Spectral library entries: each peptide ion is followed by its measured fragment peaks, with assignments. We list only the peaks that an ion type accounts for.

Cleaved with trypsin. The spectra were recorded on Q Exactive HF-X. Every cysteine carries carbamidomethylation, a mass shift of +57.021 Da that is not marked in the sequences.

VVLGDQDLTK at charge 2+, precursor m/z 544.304
(129.102,426) (y1-H2O)
(130.086,222) (y1-NH3)
(147.113,314) (y1)
(171.149,999) (a2)
(199.144,451) (b2)
(361.245,94) (y3)
(604.330,112) (y5)
(719.358,108) (y6)
(776.379,529) (y7)
(889.463,744) (y8)
Confidence: 99%

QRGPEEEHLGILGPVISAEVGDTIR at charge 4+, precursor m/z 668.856
(101.071,68) (a1)
(102.055,158) (immonium E)
(110.071,274) (immonium H)
(131.081,82) (internal-SA-CO)
(159.076,106) (internal-SA)
(169.133,165) (internal-PV-CO)
(173.128,118) (internal-IS-CO)
(175.119,290) (y1)
(183.113,129) (internal-IS-H2O)
(197.128,85) (internal-PV)
(199.180,166) (internal-IL-CO)
(201.123,158) (internal-IS)
(227.175,76) (internal-IL)
(389.250,202) (y3)
(482.215,97) (b8^2)
(504.277,99) (y4)
(538.758,82) (b9^2)
(561.298,670) (y5)
(567.269,430) (b10^2)
(623.811,359) (b11^2)
(660.366,402) (y6)
(680.353,230) (b12^2)
(700.351,115) (b13-NH3^2)
(708.864,999) (b13^2)
(757.389,76) (b14^2)
(789.409,377) (y7)
(798.414,99) (b15-NH3^2)
(806.924,486) (b15^2)
(860.447,198) (y8)
(897.981,97) (b17-H2O^2)
(947.477,420) (y9)
(1060.571,75) (y10)
Confidence: 99%

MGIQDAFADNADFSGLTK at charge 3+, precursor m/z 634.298
(101.071,78) (immonium Q)
(104.053,75) (immonium M)
(120.081,999) (immonium F)
(129.102,264) (y1-H2O)
(130.086,111) (y1-NH3)
(143.118,81) (internal-GI-CO)
(147.113,171) (y1)
(158.092,70) (internal-NA-CO)
(171.113,54) (internal-GI)
(186.087,58) (internal-NA)
(187.071,71) (internal-DA)
(189.069,52) (b2)
(191.118,63) (internal-AF-CO)
(201.123,59) (y4-NH3^2)
(219.113,67) (internal-AF)
(230.077,67) (internal-DN)
(235.108,47) (internal-FS)
(244.093,58) (internal-QD)
(248.160,155) (y2)
(258.145,43) (internal-SGL)
(299.170,81) (internal-GIQ)
(301.114,46) (internal-ADN)
(302.153,57) (b3)
(334.139,75) (internal-DAF)
(418.265,98) (y4)
(505.297,150) (y5)
(527.229,44) (b5-H2O)
(545.236,80) (b5)
(598.264,41) (b6-H2O)
(616.275,109) (b6)
(652.367,232) (y6)
(763.343,61) (b7)
(767.394,290) (y7)
(838.430,121) (y8)
(952.471,48) (y9)
(1050.472,55) (y10-NH3)
(1067.498,48) (y10)
(1121.511,45) (y11-NH3)
Confidence: 99%